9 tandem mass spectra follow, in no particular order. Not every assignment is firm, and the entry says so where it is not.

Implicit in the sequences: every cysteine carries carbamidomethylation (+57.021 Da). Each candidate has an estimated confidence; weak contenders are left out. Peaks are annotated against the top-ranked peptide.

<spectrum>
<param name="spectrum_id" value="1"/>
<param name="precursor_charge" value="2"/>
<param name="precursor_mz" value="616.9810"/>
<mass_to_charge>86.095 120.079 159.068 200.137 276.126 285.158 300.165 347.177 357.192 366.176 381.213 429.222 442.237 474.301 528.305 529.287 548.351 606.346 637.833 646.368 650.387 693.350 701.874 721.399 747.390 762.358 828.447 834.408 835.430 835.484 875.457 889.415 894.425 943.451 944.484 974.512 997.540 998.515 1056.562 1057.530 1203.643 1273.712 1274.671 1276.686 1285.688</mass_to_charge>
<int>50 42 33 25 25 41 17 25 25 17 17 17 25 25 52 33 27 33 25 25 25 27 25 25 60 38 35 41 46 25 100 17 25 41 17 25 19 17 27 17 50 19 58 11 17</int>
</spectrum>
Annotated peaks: -
Suggested sequence: no peptide assigned

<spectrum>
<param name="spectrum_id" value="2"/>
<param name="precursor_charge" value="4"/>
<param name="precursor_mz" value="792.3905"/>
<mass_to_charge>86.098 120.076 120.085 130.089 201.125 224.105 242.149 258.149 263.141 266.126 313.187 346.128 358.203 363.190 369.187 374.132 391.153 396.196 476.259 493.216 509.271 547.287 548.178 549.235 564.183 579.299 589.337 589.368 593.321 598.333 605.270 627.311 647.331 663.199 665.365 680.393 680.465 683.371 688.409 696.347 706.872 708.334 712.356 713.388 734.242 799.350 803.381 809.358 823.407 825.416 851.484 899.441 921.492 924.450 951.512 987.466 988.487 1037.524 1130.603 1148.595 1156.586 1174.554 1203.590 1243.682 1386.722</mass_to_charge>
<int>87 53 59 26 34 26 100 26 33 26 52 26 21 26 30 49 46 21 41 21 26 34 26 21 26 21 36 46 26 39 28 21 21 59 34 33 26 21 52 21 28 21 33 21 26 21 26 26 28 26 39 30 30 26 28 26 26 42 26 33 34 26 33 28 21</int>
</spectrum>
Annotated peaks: -
Suggested sequence: not identified

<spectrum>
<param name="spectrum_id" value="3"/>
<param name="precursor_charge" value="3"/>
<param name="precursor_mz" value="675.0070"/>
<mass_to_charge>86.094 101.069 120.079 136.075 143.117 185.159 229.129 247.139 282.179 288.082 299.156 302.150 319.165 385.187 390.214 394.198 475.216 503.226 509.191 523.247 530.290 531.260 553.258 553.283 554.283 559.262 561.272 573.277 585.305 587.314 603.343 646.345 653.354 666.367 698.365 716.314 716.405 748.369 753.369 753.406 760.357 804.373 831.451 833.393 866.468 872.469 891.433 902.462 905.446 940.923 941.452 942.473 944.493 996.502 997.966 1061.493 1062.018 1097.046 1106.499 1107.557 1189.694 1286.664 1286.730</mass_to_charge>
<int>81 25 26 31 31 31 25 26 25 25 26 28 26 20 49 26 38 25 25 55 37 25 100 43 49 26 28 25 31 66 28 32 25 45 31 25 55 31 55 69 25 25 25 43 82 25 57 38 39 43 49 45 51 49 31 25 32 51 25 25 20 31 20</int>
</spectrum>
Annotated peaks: -
Suggested sequence: unassigned

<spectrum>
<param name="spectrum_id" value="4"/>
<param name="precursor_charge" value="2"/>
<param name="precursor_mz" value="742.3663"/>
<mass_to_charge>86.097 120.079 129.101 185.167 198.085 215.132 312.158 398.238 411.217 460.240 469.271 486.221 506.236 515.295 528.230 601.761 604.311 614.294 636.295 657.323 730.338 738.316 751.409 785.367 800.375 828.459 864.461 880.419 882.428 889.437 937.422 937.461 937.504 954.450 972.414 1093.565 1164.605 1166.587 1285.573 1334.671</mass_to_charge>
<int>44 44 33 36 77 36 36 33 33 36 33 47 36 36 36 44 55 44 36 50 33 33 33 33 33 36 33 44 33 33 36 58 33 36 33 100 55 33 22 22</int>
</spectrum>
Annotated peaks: -
Suggested sequence: no confident match

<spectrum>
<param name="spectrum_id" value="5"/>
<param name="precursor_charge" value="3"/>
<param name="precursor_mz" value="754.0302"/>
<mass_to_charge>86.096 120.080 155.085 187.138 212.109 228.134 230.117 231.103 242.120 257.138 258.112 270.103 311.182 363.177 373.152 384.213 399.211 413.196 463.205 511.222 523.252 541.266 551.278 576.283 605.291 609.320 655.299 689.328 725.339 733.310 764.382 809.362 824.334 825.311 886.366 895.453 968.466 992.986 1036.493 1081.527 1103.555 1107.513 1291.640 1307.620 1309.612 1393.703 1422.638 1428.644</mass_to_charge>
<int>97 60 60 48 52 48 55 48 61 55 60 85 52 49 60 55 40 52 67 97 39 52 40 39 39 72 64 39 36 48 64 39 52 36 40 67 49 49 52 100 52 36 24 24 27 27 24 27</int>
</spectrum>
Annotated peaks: -
Suggested sequence: unknown

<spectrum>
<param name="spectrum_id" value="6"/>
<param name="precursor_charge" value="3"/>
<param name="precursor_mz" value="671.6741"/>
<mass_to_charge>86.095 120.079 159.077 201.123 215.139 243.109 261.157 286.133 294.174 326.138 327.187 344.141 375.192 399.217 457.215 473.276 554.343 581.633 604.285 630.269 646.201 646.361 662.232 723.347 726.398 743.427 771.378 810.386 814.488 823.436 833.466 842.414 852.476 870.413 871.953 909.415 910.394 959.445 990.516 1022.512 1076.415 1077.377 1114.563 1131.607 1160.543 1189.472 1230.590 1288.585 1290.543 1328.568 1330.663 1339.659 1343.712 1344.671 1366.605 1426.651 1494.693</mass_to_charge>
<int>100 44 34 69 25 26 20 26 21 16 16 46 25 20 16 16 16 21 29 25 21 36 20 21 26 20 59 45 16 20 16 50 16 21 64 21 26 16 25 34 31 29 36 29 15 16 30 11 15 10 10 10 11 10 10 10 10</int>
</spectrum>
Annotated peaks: -
Suggested sequence: unassigned

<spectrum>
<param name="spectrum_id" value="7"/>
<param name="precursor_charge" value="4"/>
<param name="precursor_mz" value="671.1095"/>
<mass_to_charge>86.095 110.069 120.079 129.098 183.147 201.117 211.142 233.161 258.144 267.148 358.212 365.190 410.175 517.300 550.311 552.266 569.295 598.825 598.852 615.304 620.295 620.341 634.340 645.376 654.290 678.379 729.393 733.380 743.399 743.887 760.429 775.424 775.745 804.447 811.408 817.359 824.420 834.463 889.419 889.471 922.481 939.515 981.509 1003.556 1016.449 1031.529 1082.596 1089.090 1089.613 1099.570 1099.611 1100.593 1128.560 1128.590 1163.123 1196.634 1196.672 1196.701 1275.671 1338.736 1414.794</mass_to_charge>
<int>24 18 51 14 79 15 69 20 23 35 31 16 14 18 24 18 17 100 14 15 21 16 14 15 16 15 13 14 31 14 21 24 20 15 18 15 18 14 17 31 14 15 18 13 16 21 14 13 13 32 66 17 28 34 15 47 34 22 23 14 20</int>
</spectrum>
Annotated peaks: -
Suggested sequence: no reliable match

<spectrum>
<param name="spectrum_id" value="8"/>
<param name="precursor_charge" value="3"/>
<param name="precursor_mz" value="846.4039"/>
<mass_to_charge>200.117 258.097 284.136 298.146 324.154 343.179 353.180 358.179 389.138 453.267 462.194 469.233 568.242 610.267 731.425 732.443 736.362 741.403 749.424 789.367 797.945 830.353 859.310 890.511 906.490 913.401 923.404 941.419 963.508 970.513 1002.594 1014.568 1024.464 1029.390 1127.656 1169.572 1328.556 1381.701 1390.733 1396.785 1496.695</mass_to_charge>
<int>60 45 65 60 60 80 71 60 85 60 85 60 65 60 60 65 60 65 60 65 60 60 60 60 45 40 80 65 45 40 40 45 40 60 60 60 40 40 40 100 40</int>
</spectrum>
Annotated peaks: -
Suggested sequence: none found

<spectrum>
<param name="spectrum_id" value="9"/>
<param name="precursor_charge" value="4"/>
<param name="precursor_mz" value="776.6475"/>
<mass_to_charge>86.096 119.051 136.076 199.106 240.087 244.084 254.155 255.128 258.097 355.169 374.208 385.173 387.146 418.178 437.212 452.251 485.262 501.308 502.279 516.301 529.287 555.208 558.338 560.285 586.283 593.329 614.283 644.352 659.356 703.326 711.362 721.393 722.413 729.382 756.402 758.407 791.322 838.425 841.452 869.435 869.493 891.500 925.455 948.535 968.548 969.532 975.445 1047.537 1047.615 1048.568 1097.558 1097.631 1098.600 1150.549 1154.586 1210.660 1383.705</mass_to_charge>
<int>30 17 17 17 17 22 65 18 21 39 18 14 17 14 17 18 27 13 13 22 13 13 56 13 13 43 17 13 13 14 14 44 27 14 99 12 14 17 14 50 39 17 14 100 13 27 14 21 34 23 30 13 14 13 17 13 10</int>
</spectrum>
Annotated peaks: -
Suggested sequence: unknown

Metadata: Sample from Homo sapiens. Proteolysis: trypsin. These spectra were measured on TripleTOF 5600.